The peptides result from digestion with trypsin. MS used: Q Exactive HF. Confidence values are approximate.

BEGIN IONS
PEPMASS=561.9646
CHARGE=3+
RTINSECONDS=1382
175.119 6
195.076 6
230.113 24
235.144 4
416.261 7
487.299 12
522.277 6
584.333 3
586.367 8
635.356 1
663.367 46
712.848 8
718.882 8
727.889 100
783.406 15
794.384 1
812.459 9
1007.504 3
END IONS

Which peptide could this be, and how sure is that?
TQEGTARQPEVAGALR
Confidence: 0.99

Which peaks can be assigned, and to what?
727.889 is y14^2, 663.367 is y13^2, 230.113 is b2, 783.406 is y15-NH3^2, 487.299 is y5, 812.459 is y8, 718.882 is y14-H2O^2, 586.367 is y6, 416.261 is y4, 175.119 is y1, 584.333 is y11^2